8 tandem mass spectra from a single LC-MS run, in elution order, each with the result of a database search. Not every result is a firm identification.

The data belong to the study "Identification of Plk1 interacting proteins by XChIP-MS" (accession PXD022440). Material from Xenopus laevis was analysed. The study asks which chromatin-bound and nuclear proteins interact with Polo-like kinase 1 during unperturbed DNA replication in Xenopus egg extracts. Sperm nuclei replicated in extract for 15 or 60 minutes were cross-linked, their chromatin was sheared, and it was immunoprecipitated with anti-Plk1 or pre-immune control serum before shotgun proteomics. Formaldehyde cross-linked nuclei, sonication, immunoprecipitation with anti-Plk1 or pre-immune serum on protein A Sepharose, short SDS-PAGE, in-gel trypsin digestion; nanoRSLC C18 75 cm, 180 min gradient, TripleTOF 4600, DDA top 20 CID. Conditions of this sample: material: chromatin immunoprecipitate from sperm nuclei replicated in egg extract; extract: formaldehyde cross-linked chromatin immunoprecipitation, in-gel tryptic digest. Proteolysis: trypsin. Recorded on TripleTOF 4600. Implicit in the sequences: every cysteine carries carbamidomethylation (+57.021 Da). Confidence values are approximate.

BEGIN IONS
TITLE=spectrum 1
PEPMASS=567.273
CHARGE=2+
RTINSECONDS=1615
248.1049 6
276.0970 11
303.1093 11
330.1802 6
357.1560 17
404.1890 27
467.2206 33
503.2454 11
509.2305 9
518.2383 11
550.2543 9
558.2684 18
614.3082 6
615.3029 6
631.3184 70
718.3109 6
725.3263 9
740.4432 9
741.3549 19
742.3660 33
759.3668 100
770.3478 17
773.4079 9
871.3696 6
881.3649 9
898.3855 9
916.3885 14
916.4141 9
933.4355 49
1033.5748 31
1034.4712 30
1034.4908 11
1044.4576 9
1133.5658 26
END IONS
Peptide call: unassigned

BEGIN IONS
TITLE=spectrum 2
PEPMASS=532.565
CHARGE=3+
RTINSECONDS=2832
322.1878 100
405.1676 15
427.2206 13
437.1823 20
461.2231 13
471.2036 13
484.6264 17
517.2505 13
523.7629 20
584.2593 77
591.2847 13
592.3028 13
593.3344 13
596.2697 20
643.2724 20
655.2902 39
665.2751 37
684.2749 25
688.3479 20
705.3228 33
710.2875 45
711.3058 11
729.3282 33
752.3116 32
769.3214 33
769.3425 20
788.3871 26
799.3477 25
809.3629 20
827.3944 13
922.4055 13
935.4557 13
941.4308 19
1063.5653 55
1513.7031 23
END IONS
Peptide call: DTDHTGTVNAM[Oxidation]DFR, 90%
Bond coverage: 4 of 13 | Order not fixed by the main ion series: D1-V8, M11-D12, F13-R14
Annotated peaks:
322.1878	y2
471.2036	b9++
584.2593	y4
655.2902	y5
710.2875	b7-H2O
752.3116	y6-NH3
769.3214	y6

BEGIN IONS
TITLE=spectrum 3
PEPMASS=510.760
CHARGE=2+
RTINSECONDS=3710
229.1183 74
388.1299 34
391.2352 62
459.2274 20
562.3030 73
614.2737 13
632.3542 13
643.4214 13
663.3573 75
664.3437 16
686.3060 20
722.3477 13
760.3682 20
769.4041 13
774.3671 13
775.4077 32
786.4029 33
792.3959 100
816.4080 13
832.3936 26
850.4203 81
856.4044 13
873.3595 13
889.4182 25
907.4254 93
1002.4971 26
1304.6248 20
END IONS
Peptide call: LDETGNPFK, 95%
Bond coverage: 5 of 8 | Order not fixed by the main ion series: G5-N6, P7-K9
Annotated peaks:
229.1183	b2
391.2352	y3
562.3030	y5
663.3573	y6
774.3671	y7-H2O
792.3959	y7
856.4044	b8-H2O
889.4182	y8-H2O
907.4254	y8

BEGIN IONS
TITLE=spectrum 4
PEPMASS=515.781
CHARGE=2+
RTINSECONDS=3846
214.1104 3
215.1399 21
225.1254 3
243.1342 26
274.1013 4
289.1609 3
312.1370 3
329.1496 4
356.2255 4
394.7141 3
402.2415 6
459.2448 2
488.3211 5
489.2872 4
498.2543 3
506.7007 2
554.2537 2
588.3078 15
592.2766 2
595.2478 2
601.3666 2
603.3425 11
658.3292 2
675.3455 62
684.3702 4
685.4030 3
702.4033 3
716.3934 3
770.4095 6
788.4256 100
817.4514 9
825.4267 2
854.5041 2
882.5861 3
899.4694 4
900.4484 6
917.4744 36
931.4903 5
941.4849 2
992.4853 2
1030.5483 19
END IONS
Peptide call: unknown

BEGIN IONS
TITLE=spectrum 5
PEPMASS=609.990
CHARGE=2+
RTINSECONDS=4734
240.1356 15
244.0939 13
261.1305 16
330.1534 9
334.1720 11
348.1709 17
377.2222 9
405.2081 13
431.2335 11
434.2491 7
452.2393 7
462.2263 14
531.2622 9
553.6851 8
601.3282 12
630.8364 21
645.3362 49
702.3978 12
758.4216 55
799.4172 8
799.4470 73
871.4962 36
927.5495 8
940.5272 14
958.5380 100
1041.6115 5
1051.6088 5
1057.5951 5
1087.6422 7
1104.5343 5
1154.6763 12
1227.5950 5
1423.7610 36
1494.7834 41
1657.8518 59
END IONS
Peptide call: no peptide assigned

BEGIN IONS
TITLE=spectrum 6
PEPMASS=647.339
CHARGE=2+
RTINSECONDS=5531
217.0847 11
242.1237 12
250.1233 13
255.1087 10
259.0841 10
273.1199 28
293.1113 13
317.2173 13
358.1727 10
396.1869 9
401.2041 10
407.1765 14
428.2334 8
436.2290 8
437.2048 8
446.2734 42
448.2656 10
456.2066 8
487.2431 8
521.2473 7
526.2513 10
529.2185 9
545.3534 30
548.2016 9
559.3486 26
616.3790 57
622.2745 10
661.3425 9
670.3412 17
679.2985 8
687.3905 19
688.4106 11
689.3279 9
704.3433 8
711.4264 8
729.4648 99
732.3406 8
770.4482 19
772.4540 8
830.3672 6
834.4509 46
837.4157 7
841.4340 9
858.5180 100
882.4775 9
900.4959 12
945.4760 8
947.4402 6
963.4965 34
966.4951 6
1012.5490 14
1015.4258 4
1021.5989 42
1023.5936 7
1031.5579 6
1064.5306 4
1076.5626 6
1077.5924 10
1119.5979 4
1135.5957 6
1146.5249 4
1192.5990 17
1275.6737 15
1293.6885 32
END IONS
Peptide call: TGNYELAVALSR, 90%
Bond coverage: 4 of 11 | Order not fixed by the main ion series: T1-N3, Y4-E5, A7-V8, A9-R12
Annotated peaks:
255.1087	b3-H2O
273.1199	b3
446.2734	y4
548.2016	b5-NH3
616.3790	y6
729.4648	y7
1293.6885	precursor

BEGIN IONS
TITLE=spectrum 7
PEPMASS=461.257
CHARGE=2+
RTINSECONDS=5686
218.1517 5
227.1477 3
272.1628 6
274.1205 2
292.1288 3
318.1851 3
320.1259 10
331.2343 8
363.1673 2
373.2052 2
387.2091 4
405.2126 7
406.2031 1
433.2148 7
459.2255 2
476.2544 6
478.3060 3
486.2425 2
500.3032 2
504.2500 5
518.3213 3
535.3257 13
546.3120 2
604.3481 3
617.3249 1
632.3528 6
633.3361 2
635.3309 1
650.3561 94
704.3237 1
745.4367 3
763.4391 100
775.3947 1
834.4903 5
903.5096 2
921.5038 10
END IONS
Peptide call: ASLDPKYK, 70%
Annotated peaks:
272.1628	b3
504.2500	internal-DPKY
535.3257	y4
632.3528	y5-H2O
633.3361	y5-NH3
650.3561	y5
745.4367	y6-H2O
763.4391	y6
775.3947	b7
921.5038	precursor

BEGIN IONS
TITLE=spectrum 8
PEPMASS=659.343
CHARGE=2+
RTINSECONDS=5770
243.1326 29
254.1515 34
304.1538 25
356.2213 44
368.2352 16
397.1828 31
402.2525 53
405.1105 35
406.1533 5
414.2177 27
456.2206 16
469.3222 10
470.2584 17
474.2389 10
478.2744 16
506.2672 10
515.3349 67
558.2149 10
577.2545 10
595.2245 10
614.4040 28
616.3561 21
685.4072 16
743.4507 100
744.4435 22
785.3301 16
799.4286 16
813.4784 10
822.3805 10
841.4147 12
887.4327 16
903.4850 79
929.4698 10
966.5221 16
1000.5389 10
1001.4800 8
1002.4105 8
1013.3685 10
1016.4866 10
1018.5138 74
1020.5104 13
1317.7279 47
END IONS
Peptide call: unassigned